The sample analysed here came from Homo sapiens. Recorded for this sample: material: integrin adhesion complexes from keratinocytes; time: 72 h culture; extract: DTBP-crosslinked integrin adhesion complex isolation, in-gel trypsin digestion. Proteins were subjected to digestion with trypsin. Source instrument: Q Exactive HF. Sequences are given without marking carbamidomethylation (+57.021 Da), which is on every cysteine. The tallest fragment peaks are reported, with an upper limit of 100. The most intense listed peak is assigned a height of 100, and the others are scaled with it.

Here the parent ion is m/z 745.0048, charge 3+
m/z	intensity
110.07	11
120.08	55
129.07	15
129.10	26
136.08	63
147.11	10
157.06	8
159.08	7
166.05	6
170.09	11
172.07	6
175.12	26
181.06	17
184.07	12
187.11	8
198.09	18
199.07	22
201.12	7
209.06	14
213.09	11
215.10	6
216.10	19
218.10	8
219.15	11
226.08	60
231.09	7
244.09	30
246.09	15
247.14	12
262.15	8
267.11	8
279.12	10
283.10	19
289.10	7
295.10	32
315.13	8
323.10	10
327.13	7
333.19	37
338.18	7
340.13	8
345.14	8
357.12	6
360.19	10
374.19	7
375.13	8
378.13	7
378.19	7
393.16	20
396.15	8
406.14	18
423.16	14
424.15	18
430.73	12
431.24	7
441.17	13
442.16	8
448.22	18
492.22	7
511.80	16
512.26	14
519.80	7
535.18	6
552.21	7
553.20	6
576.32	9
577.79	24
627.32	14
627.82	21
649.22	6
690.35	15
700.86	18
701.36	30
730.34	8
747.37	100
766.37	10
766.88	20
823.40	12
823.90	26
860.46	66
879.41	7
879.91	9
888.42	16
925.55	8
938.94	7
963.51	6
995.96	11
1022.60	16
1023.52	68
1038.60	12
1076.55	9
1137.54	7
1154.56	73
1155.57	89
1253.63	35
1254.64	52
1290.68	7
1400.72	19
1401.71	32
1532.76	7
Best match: ENGGTENMFVMYLGNKDASR
Match confidence: confident, 99%
Mods: none
From protein: Laminin subunit alpha-3 (LAMA3, Q16787)
Location: 2427-2446
Observed mass: 2231.993 Da
Fragment annotation:
m/z 747.37: y7
m/z 1155.57: y10 iso1
m/z 1154.56: y10
m/z 1023.52: y9
m/z 860.46: y8
m/z 136.08: immonium Y
m/z 226.08: b2-H2O
m/z 120.08: immonium F
m/z 1254.64: y11 iso1
m/z 333.19: y3
m/z 1253.63: y11
m/z 701.36: y12(2+) iso1
m/z 244.09: b2
m/z 175.12: y1
m/z 577.79: y10(2+)
m/z 627.82: y11(2+) iso1
m/z 393.16: int(NMF)
m/z 283.10: b3-H2O
m/z 216.10: a2
m/z 448.22: y4
m/z 700.86: y12(2+)
m/z 690.35: y6
m/z 246.09: int(NM)
m/z 627.32: y11(2+)
m/z 512.26: y9(2+)
m/z 441.17: b5-H2O
m/z 823.40: y14(2+)
m/z 430.73: y8(2+)
m/z 247.14: int(FV)
m/z 219.15: int(FV-CO)
m/z 766.37: y13(2+)
m/z 279.12: int(MF)
m/z 879.91: y15-NH3(2+) iso1
m/z 576.32: y5
m/z 442.16: b5-NH3
m/z 345.14: int(TEN)
m/z 218.10: int(NM-CO)
m/z 340.13: b4-H2O
m/z 375.13: int(ENM)
m/z 262.15: y2
m/z 879.41: y15-NH3(2+)
m/z 1137.54: y10-NH3
m/z 492.22: int(NMFV)
m/z 159.08: int(GT)
m/z 374.19: y7(2+)
m/z 327.13: int(TEN-H2O)
m/z 172.07: int(NG)
m/z 357.12: int(ENM-H2O)